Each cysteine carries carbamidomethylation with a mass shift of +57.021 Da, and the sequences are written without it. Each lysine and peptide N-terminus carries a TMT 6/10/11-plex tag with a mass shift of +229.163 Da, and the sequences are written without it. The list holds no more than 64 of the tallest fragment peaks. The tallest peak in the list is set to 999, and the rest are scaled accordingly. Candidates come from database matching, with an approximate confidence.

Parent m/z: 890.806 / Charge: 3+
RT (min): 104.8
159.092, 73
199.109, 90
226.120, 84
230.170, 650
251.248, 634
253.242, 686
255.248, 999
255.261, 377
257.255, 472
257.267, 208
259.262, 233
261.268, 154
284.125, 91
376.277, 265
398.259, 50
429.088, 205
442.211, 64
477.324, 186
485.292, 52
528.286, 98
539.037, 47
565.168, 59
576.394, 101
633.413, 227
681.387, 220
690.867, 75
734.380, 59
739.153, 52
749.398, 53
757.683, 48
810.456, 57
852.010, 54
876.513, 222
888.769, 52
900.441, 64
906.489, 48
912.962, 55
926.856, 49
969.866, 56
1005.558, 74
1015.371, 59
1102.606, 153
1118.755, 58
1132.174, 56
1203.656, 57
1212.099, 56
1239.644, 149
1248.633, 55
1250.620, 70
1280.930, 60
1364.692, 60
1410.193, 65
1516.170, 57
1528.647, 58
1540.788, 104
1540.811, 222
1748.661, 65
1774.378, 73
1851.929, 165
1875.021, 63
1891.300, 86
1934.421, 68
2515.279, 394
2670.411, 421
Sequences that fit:
- PASGRPQCPSLSTPEGWGVTK (very strong)
Intensity explained: 32% | Bond coverage: 12 of 20 | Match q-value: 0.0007 | Observed mass: 2669.396 Da | Residues whose order the peaks leave open: P1-A2, G4-L11
Interpreted peaks:
159.092, 73 immonium W
199.109, 90 none
226.120, 84 none
230.170, 650 intact tag
251.248, 634 none
253.242, 686 none
255.248, 999 none
255.261, 377 none
257.255, 472 none
257.267, 208 none
259.262, 233 none
261.268, 154 none
284.125, 91 PEG internal
376.277, 265 y1
398.259, 50 b2
429.088, 205 none
442.211, 64 none
477.324, 186 y2
485.292, 52 b3
528.286, 98 none
539.037, 47 none
565.168, 59 none
576.394, 101 y3
633.413, 227 y4
681.387, 220 b5-NH3
690.867, 75 b11^2
734.380, 59 b12^2
739.153, 52 none
749.398, 53 none
757.683, 48 none
810.456, 57 none
852.010, 54 none
876.513, 222 y6
888.769, 52 none
900.441, 64 none
906.489, 48 none
912.962, 55 none
926.856, 49 none
969.866, 56 none
1005.558, 74 y7
1015.371, 59 none
1102.606, 153 y8
1118.755, 58 none
1132.174, 56 none
1203.656, 57 y9
1212.099, 56 none
1239.644, 149 none
1248.633, 55 none
1250.620, 70 b10-NH3
1280.930, 60 none
1364.692, 60 none
1410.193, 65 none
1516.170, 57 none
1528.647, 58 none
1540.788, 104 none
1540.811, 222 none
1748.661, 65 none
1774.378, 73 none
1851.929, 165 b16
1875.021, 63 none
1891.300, 86 none
1934.421, 68 none
2515.279, 394 none
2670.411, 421 prec

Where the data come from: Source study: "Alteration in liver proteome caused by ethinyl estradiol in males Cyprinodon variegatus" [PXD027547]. Source organism: Cyprinodon variegatus. Sample conditions: run type: fraction series; material: liver; sex: male; TMT mix: 5 ethinyl estradiol 100 ng/L pools and 5 solvent control (DMSO) pools; time: 7 days exposure. The proteins had been digested by trypsin. Mass spectrometer: LTQ Orbitrap Elite.